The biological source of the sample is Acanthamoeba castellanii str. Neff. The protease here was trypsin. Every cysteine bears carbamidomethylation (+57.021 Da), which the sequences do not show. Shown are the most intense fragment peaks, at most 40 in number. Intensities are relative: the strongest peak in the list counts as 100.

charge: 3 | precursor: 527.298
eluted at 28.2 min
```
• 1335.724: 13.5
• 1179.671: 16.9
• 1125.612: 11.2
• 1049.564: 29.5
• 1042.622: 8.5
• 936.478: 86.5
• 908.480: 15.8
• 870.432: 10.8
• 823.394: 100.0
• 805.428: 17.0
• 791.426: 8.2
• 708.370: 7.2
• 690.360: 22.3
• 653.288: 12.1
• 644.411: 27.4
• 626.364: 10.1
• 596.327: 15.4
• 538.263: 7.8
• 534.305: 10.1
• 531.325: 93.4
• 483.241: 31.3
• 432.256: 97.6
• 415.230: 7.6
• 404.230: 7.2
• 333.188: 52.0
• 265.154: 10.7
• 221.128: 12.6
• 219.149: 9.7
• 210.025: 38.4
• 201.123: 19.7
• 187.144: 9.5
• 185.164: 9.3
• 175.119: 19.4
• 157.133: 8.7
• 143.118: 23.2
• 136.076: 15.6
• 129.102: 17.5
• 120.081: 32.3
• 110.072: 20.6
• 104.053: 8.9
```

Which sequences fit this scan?
AVTEHGIDILVVGTR
Match probability: 99%

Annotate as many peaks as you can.
110.07 (immonium H); 143.12 (a2); 175.12 (y1); 201.12 (internal VT); 333.19 (y3); 415.23 (y4-NH3); 432.26 (y4); 531.33 (y5); 538.26 (b5); 644.41 (y6); 690.36 (b7-H2O); 708.37 (b7); 823.39 (b8); 908.48 (a9); 936.48 (b9); 1042.62 (y10); 1049.56 (b10)

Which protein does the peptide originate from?
Universal stress domain containing protein (ACA1_399900, L8GID1), residues 80 to 94.

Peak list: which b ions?
b5, b7, b8, b9 and b10.